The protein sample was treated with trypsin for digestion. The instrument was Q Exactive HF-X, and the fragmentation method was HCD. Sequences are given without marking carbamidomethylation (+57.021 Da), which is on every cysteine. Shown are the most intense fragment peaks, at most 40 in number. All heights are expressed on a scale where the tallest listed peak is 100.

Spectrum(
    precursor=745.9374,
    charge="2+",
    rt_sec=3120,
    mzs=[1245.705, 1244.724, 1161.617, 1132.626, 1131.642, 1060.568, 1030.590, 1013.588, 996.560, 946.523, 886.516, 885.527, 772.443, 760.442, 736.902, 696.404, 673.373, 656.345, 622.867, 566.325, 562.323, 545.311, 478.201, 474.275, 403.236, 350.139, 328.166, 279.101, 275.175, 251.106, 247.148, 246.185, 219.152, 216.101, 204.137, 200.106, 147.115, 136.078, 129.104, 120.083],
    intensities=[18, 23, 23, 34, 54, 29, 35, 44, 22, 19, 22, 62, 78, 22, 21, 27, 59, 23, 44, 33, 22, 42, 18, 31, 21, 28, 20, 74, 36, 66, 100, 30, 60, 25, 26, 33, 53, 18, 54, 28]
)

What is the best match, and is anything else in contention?
VFITGKDLEEIVK
Estimated probability: 0.99

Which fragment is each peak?
imm. F 120.083, y1-H2O 129.104, y1 147.115, a2 219.152, y2 246.185, b2 247.148, y10++ 566.325, y11++ 622.867, y12++ 696.404, y9 1030.590, y10 1131.642, y11 1244.724

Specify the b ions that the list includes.
b2.

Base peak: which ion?
The identity of the m/z 247.148 peak is b2: the first 2 residues (VF), charge 1+.